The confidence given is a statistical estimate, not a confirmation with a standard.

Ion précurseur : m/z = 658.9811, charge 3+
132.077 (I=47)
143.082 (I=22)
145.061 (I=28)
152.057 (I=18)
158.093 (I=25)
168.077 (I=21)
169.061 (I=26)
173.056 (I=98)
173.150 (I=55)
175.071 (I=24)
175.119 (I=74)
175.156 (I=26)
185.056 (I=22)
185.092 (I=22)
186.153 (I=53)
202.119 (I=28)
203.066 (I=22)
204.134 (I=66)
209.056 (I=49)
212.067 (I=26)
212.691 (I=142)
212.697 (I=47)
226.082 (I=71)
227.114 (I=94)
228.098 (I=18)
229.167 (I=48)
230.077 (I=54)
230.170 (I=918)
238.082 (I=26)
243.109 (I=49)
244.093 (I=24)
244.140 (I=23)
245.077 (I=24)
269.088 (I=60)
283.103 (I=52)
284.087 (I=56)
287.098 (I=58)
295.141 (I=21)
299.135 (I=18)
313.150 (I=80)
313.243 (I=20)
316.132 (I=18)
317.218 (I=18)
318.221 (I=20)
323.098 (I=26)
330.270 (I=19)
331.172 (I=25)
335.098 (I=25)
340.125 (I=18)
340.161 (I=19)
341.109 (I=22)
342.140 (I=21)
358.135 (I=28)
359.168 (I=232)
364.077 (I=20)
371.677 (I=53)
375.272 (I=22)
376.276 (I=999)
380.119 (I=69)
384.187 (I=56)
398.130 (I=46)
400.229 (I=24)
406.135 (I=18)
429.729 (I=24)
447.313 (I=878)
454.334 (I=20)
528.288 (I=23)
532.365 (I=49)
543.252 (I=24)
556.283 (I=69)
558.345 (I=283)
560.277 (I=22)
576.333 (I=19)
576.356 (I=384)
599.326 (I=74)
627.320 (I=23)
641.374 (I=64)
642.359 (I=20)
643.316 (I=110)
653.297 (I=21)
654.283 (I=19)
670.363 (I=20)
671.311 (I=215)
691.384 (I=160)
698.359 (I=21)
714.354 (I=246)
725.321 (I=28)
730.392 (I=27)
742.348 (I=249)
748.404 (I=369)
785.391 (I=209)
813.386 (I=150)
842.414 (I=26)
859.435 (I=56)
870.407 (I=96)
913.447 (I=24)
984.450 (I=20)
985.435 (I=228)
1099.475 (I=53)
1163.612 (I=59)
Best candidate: DSRPSQAAGDNQGDEAK[TMT6plex] [99%]
Elemental formula: C75[13C]4H128N25[15N]O33; Mass error: -1.4 ppm; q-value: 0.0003; Protein match: Thyroid hormone receptor-associated protein 3 (Thrap3, Q569Z6); Stretches of unproven order: D1-S2, P4-S5
Peak annotations: internal AA (143.082); internal GD-CO (145.061); internal GD (173.056); a2 (175.071); b2-H2O (185.056); internal PS (185.092); b2 (203.066); internal DN (230.077); cleaved tag (230.170); internal NQ (243.109); internal AGD (244.093); internal SR (244.140); internal DE (245.077); internal GDN (287.098); internal PSQ-H2O (295.141); internal PSQ (313.150); a3 (331.172); b3-NH3 (342.140); internal DNQ (358.135); b3 (359.168); b7++ (371.677); y1 (376.276); internal PSQA (384.187); y6-H2O++ (429.729); y2 (447.313); b5 (543.252); y3-H2O (558.345); y3 (576.356); a6 (643.316); b6-NH3 (654.283); b6 (671.311); y4 (691.384); a7 (714.354); b7-NH3 (725.321); y5-H2O (730.392); b7 (742.348); y5 (748.404); a8 (785.391); b8 (813.386); a9 (842.414); y6-NH3 (859.435); b9 (870.407); b10 (985.435); b11 (1099.475)

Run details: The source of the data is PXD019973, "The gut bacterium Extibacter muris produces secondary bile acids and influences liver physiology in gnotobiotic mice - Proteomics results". The biological material was derived from Mus musculus. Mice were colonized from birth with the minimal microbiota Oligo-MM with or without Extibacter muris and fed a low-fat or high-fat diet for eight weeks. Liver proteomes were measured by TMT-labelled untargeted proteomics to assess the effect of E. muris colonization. The sample: material: liver. The proteins were cleaved with trypsin. The instrument in this experiment was Q Exactive HF.